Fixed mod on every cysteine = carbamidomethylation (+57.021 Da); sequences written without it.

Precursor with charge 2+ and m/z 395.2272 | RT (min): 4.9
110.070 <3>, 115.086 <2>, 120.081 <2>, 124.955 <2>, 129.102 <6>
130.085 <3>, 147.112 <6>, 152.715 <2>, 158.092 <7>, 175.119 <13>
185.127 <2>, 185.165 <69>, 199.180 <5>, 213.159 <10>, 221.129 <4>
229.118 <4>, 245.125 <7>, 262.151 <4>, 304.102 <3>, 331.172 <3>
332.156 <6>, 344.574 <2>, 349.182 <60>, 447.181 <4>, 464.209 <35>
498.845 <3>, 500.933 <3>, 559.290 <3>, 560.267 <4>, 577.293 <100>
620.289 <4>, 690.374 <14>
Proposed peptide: VIIDSSR
Match probability: 0.99
Modified residues: none | Bonds covered: 6 of 6 | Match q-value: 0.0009 | Measured neutral mass: 788.440 Da | Stretches of unproven order: none
Fragment matches:
110.070 <3> "n/a", 115.086 <2> "n/a", 120.081 <2> "n/a", 124.955 <2> "n/a", 129.102 <6> "n/a"
130.085 <3> "n/a", 147.112 <6> "n/a", 152.715 <2> "n/a", 158.092 <7> "y1-NH3", 175.119 <13> "y1"
185.127 <2> "n/a", 185.165 <69> "a2", 199.180 <5> "n/a", 213.159 <10> "b2", 221.129 <4> "n/a"
229.118 <4> "internal ID", 245.125 <7> "y2-NH3", 262.151 <4> "y2", 304.102 <3> "n/a", 331.172 <3> "y3-H2O"
332.156 <6> "y3-NH3", 344.574 <2> "n/a", 349.182 <60> "y3", 447.181 <4> "y4-NH3", 464.209 <35> "y4"
498.845 <3> "n/a", 500.933 <3> "n/a", 559.290 <3> "n/a", 560.267 <4> "y5-NH3", 577.293 <100> "y5"
620.289 <4> "n/a", 690.374 <14> "y6"

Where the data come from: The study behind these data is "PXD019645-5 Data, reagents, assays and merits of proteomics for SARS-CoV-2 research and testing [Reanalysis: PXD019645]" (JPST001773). The peptides come from proteins digested with trypsin. Instrument | Orbitrap Fusion Lumos.